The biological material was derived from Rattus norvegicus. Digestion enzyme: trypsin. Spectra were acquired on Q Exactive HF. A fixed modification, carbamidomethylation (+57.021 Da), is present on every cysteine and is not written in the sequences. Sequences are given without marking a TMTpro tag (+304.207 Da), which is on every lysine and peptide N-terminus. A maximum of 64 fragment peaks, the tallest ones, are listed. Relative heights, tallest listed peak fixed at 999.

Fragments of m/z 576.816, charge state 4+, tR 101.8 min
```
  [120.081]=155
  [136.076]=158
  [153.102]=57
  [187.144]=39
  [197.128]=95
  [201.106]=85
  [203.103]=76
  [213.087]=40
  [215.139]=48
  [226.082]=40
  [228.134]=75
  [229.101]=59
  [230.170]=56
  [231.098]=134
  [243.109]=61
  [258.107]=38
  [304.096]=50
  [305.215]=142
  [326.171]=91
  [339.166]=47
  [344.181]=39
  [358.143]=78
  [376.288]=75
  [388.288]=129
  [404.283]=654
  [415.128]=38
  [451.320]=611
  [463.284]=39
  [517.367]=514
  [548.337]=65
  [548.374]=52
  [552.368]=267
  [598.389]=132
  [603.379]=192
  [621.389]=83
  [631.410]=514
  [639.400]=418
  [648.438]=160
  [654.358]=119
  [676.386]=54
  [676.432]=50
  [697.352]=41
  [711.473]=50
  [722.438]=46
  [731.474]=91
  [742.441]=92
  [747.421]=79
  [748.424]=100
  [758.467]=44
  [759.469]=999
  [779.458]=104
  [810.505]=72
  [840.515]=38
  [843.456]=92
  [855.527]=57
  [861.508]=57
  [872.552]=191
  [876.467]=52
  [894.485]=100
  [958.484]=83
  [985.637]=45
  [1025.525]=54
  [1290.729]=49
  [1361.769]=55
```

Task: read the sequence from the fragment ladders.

The precursor is at m/z 576.816, its charge is 4+, and its neutral mass is 2303.235 Da.

y ions in order from the C-terminus, measured from water plus a proton (19.018):
y1 451.320: +432.302 = K(+304.21)
y2 552.368: +101.048 = T
y3 639.400: +87.032 = S
y5 843.456: +204.056 = a gap consistent with G + M(+15.99)
y6 958.484: +115.028 = D
What is left from the last y ion to MH+: 1345.76 = residues not identified by this step

b ladder from the N-terminus, baseline proton = 1.007:
b1 404.283: +403.276 = V with the terminal +304.21
b2 517.367: +113.084 = L/I
b3 631.410: +114.043 = N
b4 759.469: +128.059 = Q
b5 872.552: +113.083 = L/I
b6 985.637: +113.085 = L/I

The complement of y 958.484 lies 361.13 from b 985.637: residues not identified by this step

These singly charged ions give only part of the sequence: VLNQLL[361.13]D[204.056]STK. L = Leu or Ile.

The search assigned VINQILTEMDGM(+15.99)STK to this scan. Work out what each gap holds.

TEM weighs 361.131, for the gap of 361.13.
GM(+15.99) weighs 204.057, for the gap of 204.056.
Whole peptide: calculated 2303.236 Da, measured 2303.235.

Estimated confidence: very strong, 98%
What each peak is: 187.144 int LT-CO, 197.128 int LT-H2O, 203.103 int TE-CO, 213.087 int TE-H2O, 215.139 int LT, 228.134 int IN, 231.098 int TE, 243.109 int NQ, 304.096 int MDG, 305.215 cleaved tag, 326.171 int LTE-H2O, 344.181 int LTE, 376.288 a1, 404.283 b1, 451.320 y1, 517.367 b2, 552.368 y2, 621.389 y3-H2O, 631.410 b3, 639.400 y3, 722.438 y4-CH4SO, 731.474 a4, 742.441 b4-NH3, 759.469 b4, 779.458 y5-CH4SO, 843.456 y5, 855.527 b5-NH3, 872.552 b5, 894.485 y6-CH4SO, 958.484 y6, 985.637 b6, 1025.525 y7-CH4SO